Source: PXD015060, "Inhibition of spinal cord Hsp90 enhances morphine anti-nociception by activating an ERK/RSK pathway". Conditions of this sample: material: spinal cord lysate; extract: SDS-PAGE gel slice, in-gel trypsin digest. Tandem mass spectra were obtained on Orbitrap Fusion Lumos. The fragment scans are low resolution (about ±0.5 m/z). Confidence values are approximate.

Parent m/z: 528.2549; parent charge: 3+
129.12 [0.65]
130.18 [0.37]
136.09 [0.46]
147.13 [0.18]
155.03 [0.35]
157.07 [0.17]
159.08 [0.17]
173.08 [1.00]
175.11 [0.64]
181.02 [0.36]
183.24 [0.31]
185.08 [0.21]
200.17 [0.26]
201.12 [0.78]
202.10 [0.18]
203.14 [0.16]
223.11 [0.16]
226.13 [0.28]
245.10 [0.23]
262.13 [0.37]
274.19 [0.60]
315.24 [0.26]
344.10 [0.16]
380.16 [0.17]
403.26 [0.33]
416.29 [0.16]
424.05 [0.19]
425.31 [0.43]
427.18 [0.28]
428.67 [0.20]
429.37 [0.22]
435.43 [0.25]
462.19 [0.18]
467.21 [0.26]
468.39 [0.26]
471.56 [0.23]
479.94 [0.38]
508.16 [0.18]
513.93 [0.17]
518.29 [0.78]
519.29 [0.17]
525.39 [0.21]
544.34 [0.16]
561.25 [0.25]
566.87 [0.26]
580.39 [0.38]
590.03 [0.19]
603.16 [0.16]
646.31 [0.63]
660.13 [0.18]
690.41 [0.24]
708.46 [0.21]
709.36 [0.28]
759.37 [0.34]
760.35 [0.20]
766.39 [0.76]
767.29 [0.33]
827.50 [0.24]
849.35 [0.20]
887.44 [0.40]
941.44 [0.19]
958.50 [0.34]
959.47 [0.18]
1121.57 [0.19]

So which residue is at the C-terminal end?
Arginine, i.e. R.

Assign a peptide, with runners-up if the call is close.
AENM(+15.99)YAQIKDEVR
Posterior probability: 0.99

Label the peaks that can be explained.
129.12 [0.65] [none]
130.18 [0.37] [none]
136.09 [0.46] [immonium Y]
147.13 [0.18] [none]
155.03 [0.35] [none]
157.07 [0.17] [y1-H2O]
159.08 [0.17] [none]
173.08 [1.00] [a2]
175.11 [0.64] [y1]
181.02 [0.36] [none]
183.24 [0.31] [none]
185.08 [0.21] [none]
200.17 [0.26] [none]
201.12 [0.78] [b2]
202.10 [0.18] [none]
203.14 [0.16] [none]
223.11 [0.16] [none]
226.13 [0.28] [none]
245.10 [0.23] [none]
262.13 [0.37] [none]
274.19 [0.60] [y2]
315.24 [0.26] [none]
344.10 [0.16] [none]
380.16 [0.17] [y6 2+]
403.26 [0.33] [y3]
416.29 [0.16] [none]
424.05 [0.19] [none]
425.31 [0.43] [none]
427.18 [0.28] [none]
428.67 [0.20] [none]
429.37 [0.22] [none]
435.43 [0.25] [y7-H2O 2+]
462.19 [0.18] [b4]
467.21 [0.26] [none]
468.39 [0.26] [none]
471.56 [0.23] [none]
479.94 [0.38] [y8 2+]
508.16 [0.18] [none]
513.93 [0.17] [none]
518.29 [0.78] [y4]
519.29 [0.17] [y4 iso1]
525.39 [0.21] [none]
544.34 [0.16] [none]
561.25 [0.25] [y9 2+]
566.87 [0.26] [none]
580.39 [0.38] [none]
590.03 [0.19] [none]
603.16 [0.16] [none]
646.31 [0.63] [y5]
660.13 [0.18] [none]
690.41 [0.24] [none]
708.46 [0.21] [none]
709.36 [0.28] [none]
759.37 [0.34] [y6]
760.35 [0.20] [y6 iso1]
766.39 [0.76] [none]
767.29 [0.33] [none]
827.50 [0.24] [none]
849.35 [0.20] [none]
887.44 [0.40] [y7]
941.44 [0.19] [none]
958.50 [0.34] [y8]
959.47 [0.18] [y8 iso1]
1121.57 [0.19] [y9]

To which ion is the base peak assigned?
m/z 173.08 is due to a2, that is, the first 2 residues (AE), charge 1+, minus CO.

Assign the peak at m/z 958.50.
The ion at m/z 958.50 is y8, corresponding to the last 8 residues (AQIKDEVR), charge 1+.

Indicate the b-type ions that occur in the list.
b2 and b4.

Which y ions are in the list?
y1, y2, y3, y4, y5, y6, y7, y8 and y9.